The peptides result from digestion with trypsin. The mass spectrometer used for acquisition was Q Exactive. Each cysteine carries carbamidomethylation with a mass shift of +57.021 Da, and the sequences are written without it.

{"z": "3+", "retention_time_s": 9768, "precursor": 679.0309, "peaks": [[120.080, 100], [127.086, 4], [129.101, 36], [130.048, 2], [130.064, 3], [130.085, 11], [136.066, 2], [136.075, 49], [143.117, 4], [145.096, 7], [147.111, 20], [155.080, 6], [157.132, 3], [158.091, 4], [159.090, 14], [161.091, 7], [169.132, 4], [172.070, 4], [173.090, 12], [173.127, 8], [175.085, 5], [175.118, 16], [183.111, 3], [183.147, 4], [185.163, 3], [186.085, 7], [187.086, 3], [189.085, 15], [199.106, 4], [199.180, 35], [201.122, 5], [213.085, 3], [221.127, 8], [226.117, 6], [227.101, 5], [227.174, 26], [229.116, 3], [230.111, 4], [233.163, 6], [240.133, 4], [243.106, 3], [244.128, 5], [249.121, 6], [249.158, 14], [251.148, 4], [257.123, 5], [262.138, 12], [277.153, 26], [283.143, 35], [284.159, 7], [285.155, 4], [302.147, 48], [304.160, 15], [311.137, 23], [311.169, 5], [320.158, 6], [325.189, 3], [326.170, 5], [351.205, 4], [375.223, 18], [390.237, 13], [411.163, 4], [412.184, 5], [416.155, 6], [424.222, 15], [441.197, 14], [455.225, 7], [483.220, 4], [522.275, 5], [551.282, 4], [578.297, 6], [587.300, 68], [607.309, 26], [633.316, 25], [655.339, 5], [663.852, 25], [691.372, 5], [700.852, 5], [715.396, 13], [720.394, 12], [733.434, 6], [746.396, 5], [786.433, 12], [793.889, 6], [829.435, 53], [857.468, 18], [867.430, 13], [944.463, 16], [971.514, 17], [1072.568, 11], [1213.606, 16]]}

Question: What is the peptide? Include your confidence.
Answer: ATFYLLIGNANAAKPDLDK
P(correct): 0.99

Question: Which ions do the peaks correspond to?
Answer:
ion	m/z
immonium F	120.080
y1-H2O	129.101
y1-NH3	130.085
immonium Y	136.075
a2	145.096
y1	147.111
b2-H2O	155.080
NA-CO internal	158.091
GN internal	172.070
b2	173.090
NA internal	186.085
LL-CO internal	199.180
DL-CO internal	201.122
PD internal	213.085
TF-CO internal	221.127
LL internal	227.174
DL internal	229.116
GNA internal	243.106
y2-H2O	244.128
TF internal	249.121
YL-CO internal	249.158
ANA internal	257.123
y2	262.138
YL internal	277.153
FY-CO internal	283.143
IGN internal	285.155
b3-H2O	302.147
FY internal	311.137
b3	320.158
PDL internal	326.170
y3	375.223
YLL internal	390.237
TFY internal	412.184
FYL internal	424.222
PDLD internal	441.197
a4	455.225
b4	483.220
b5-H2O	578.297
y5	587.300
y12(2+)	607.309
y13-NH3(2+)	655.339
y13(2+)	663.852
b6-H2O	691.372
y6	715.396
y14(2+)	720.394
y7	786.433
y8	857.468
y9	971.514
y12	1213.606

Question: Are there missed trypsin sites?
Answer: Zero.

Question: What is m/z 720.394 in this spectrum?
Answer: m/z: 720.394 | Ion: y14(2+) | Description: the last 14 residues (LIGNANAAKPDLDK), charge 2+

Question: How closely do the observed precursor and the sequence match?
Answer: By calculation the m/z is 679.0335, which means an error of -3.8 ppm.